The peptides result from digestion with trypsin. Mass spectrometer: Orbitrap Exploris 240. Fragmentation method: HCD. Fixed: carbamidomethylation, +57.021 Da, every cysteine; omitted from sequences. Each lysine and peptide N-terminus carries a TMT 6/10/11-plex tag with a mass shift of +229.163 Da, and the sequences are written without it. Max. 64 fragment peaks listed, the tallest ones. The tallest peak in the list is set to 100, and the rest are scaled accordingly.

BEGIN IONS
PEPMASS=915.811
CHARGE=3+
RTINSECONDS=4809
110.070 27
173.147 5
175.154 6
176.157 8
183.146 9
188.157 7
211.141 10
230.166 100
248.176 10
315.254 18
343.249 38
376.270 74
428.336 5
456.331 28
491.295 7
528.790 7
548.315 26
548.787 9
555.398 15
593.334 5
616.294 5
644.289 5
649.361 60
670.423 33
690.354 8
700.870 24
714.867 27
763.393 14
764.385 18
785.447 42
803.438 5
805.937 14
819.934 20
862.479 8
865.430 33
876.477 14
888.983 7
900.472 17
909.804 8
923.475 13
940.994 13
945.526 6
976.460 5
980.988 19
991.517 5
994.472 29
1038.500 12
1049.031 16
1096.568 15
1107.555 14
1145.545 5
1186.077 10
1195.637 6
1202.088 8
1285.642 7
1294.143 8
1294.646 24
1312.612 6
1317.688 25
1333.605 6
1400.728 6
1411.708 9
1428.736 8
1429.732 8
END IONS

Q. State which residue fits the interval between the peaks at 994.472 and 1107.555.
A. Difference 113.083, in line with leucine or isoleucine (L/I) (residue mass 113.084).

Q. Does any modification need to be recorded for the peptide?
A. No reportable modification.

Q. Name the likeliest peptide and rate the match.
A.
  LLVDDDRGVSEPLLETDTGDK [very strong, 99%]

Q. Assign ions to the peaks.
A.
  230.166 tag ion
  376.270 y1
  649.361 y4
  785.447 b5
  343.249 b1
  865.430 y6
  670.423 b4
  994.472 y7
  456.331 b2
  714.867 b11(2+)
  548.315 y3
  1317.688 y10
  819.934 b13(2+)
  980.988 y16(2+)
  315.254 a1
  764.385 y5
  900.472 b6
  1049.031 b17(2+)
  555.398 b3
  1096.568 b8-NH3
  763.393 b12(2+)
  876.477 b14(2+)
  1107.555 y8
  940.994 b15(2+)
  923.475 y15(2+)
  1038.500 y17(2+)
  211.141 internal PL
  548.787 b8-NH3(2+)
  183.146 internal PL-CO
  1411.708 b11-NH3
  1429.732 b11+i
  1428.736 b11
  1202.088 y20(2+)
  909.804 parent-H2O(3+)
  491.295 y2
  528.790 b7(2+)
  1195.637 b9-NH3
  1400.728 a11
  976.460 y7-H2O
  1145.545 y19(2+)
  428.336 a2
  991.517 b16(2+)

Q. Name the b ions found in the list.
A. b1, b2, b3, b4, b5, b6, b7, b11, b12, b13, b14, b15, b16 and b17.

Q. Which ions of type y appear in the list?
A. y1, y2, y3, y4, y5, y6, y7, y8, y10, y15, y16, y17, y19 and y20.

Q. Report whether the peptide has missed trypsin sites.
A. Yes, 1: after R7.

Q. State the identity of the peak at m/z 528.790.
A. The signal at m/z 528.790 is annotated b7(2+): the first 7 residues (LLVDDDR), charge 2+.